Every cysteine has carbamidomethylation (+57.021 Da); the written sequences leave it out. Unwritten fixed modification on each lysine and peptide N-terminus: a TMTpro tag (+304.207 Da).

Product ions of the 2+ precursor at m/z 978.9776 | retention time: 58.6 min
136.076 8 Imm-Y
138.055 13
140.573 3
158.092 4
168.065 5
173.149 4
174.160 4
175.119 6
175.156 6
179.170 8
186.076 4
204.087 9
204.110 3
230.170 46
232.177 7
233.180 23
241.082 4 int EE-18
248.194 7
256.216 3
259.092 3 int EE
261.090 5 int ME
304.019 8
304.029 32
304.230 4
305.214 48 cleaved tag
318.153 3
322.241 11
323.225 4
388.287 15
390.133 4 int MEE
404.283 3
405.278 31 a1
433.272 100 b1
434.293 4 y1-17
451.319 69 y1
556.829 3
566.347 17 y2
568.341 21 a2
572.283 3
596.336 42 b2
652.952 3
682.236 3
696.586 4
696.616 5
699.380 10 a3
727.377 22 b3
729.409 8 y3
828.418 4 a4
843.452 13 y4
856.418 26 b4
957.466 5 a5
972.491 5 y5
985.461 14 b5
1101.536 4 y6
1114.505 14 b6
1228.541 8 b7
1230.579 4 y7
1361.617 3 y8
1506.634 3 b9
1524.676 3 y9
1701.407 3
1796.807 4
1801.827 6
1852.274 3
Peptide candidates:
1. QYMEEENYDK, 0.99
PTMs: only the fixed ones
Calculated mass: 1955.9432 Da
Cleavages seen: 9 of 9
Source protein: Mitochondrial import receptor subunit TOM70 (Tomm70, Q75Q39)
Protein positions: 305-314
Order not fixed by the main ion series: none

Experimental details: The material is from Rattus norvegicus. Sample details: strain: Wistar (RjHan:WI), male; material: liver; fraction: 2. Enzyme used for proteolysis: trypsin. Acquired on Q Exactive HF with HCD.